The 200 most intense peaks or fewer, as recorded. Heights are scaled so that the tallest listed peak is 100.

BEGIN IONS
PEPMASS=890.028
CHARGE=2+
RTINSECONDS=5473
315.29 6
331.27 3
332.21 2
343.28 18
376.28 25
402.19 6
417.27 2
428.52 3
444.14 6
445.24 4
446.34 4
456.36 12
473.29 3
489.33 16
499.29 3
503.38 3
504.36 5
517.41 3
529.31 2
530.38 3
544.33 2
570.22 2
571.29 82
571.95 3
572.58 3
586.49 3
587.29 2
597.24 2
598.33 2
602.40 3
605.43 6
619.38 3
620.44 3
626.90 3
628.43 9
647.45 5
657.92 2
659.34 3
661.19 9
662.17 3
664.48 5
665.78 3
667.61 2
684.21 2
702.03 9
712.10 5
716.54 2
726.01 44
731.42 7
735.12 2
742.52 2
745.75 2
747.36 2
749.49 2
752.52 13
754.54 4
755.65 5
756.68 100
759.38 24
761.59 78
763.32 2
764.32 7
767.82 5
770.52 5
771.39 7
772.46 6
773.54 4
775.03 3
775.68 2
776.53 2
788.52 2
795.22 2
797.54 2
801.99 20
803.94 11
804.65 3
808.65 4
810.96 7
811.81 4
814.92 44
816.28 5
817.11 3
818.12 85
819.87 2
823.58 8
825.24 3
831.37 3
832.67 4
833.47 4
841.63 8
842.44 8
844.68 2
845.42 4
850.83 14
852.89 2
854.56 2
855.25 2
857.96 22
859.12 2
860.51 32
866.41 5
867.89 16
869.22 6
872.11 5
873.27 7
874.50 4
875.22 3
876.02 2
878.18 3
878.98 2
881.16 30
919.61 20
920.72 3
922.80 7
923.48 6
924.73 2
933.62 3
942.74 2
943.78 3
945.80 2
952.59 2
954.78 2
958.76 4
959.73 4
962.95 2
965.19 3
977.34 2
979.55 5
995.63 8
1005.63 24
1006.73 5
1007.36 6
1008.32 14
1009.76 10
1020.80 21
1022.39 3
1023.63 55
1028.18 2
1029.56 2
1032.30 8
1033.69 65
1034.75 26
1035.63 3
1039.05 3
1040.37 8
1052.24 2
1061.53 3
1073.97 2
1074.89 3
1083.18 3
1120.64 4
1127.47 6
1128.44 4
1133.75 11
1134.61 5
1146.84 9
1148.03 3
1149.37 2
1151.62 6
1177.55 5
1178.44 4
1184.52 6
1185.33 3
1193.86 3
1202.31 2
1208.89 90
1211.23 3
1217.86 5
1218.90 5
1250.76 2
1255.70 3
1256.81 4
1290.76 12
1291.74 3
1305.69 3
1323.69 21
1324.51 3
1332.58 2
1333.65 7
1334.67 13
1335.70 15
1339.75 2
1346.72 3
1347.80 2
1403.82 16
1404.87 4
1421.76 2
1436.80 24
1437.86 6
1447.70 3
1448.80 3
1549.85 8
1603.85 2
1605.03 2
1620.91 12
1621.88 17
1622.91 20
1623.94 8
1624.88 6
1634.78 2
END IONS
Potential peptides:
- [TMT6plex]-IIDGMTYPGIIK[TMT6plex], 99%
Molecular formula: C77[13C]8H141N15[15N]2O21S | Monoisotopic mass: 1778.0418 Da | Intensity explained: 40% | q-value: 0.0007 | Species: Homo sapiens | Cleavage: one end was not made by the enzyme | Stretches of unproven order: none
Fragment annotation: 315.29 -> a1, 343.28 -> b1, 376.28 -> y1, 456.36 -> b2, 489.33 -> y2, 571.29 -> b3, 602.40 -> y3, 628.43 -> b4, 659.34 -> y4, 731.42 -> a5, 756.68 -> y5, 759.38 -> b5, 842.44 -> b6-H2O, 860.51 -> b6, 881.16 -> precursor-H2O++, 919.61 -> y6, 920.72 -> y6 iso1, 995.63 -> a7, 1005.63 -> b7-H2O, 1006.73 -> b7-H2O iso1, 1020.80 -> y7, 1023.63 -> b7, 1120.64 -> b8, 1133.75 -> y8-H2O, 1151.62 -> y8, 1177.55 -> b9, 1178.44 -> b9 iso1, 1208.89 -> y9, 1290.76 -> b10, 1291.74 -> b10 iso1, 1305.69 -> y10-H2O, 1323.69 -> y10, 1324.51 -> y10 iso1, 1403.82 -> b11, 1404.87 -> b11 iso1, 1436.80 -> y11, 1437.86 -> y11 iso1

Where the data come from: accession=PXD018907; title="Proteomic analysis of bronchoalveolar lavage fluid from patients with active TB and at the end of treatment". Sample from Homo sapiens. Exploratory study of the host proteome in bronchoalveolar lavage fluid supernatant from tuberculosis patients, comparing active pretreatment TB cases with clinically cured patients at the end of standard 6-month therapy (one of whom later relapsed). All ten patient samples were multiplexed in a single TMT 10-plex set and fractionated into 10 fractions before LC-MS. Recorded for this sample: material: bronchoalveolar lavage fluid supernatant; mixed groups: active TB pretreatment and end of treatment in one TMT set; extract: albumin and IgG depleted, C18 StageTip fractionated peptides; fraction: fraction 8. Enzyme: trypsin. Note that the data were acquired on Orbitrap Fusion Lumos with CID fragmentation. MS2 resolution: low (0.5 m/z tolerance).